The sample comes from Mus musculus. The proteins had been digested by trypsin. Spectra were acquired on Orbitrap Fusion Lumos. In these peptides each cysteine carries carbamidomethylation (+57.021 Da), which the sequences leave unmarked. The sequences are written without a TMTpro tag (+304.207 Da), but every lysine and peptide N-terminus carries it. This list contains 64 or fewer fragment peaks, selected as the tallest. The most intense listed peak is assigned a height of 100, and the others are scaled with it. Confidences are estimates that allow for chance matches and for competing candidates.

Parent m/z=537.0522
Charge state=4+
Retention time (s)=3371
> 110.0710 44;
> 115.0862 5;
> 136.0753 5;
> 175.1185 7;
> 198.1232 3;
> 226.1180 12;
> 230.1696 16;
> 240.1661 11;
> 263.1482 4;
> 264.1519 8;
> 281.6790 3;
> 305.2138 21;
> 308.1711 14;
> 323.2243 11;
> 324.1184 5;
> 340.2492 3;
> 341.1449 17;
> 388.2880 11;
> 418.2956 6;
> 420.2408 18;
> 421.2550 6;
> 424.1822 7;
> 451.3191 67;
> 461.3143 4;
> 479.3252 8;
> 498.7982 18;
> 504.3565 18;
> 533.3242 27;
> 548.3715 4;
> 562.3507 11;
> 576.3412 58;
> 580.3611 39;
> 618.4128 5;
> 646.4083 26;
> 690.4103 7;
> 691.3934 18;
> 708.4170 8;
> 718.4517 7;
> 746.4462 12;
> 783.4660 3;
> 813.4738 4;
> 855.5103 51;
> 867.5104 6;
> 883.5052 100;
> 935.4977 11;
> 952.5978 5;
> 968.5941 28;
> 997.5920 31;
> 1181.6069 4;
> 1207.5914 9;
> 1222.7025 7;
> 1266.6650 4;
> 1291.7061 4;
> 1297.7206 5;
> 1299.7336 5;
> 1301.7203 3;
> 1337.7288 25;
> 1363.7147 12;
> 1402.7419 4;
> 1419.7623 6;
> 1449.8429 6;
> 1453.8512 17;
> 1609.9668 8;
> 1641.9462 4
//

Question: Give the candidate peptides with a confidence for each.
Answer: {"RN(deam)GLHLPQDTQEK": "very high, 99%"}

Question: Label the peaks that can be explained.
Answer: 110.0710 Imm-H | 198.1232 PQ-CO internal | 226.1180 PQ internal | 281.6790 y_2-H2O 2+ | 305.2138 whole tag | 308.1711 GLH internal | 341.1449 PQD internal | 421.2550 GLHL internal | 451.3191 y_1 | 461.3143 b_1 | 498.7982 b_6 2+ | 562.3507 y_2-H2O | 576.3412 b_2 | 580.3611 y_2 | 690.4103 y_3-H2O | 691.3934 y_3-NH3 | 708.4170 y_3 | 718.4517 a_4 | 746.4462 b_4 | 855.5103 a_5 | 883.5052 b_5 | 1419.7623 b_10-H2O

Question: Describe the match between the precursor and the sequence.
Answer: The mass error is -1.8 ppm, as the calculated m/z is 537.0532.